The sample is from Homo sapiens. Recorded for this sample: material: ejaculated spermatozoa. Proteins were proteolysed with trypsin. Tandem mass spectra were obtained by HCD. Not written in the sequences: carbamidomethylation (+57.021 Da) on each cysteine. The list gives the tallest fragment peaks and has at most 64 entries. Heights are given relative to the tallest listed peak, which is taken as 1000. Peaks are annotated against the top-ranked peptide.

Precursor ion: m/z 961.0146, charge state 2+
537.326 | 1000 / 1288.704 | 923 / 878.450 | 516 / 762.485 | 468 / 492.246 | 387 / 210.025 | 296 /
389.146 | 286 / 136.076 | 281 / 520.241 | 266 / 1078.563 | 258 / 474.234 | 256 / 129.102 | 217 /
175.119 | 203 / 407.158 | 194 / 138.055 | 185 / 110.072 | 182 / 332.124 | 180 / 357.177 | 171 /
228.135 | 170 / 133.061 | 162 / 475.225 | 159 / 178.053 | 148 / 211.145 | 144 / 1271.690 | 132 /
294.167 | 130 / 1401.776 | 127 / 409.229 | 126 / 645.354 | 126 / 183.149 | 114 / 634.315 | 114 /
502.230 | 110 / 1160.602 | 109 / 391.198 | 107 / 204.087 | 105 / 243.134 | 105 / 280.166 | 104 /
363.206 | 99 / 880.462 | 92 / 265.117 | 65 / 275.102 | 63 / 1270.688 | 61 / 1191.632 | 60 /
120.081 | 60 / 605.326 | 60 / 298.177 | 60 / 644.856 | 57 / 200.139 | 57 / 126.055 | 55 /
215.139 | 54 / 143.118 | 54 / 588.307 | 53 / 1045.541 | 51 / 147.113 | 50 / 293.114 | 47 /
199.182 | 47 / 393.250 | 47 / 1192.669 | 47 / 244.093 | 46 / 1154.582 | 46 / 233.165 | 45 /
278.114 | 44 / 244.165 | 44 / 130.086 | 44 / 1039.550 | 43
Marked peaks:
147.113: y1
244.165: y2
537.326: y4
878.450: y7
1078.563: y9
1288.704: y11
644.856: y11(2+)
1401.776: y12
293.114: b2
407.158: b4
520.241: b5
129.102: y1-H2O
130.086: y1-NH3
1270.688: y11-H2O
275.102: b2-H2O
332.124: b3-H2O
389.146: b4-H2O
502.230: b5-H2O
265.117: a2
492.246: a5
183.149: int. IP-CO
211.145: int. IP
228.135: int. GGI
278.114: int. YGG
280.166: int. PIS-H2O
294.167: int. HR
298.177: int. PIS
391.198: int. YGGI
110.072: Imm-H
136.076: Imm-Y
Leading candidate: EYGGIIPISLPEDHRPK (confidence 0.99)
Elemental formula: C87H137N23O26 | Monoisotopic mass: 1920.0105 Da | Precursor error: +2.2 ppm | Matched intensity: 62% | Bond coverage: 9 of 16 | Protein's organism: Homo sapiens | Neutral mass: 1920.015 Da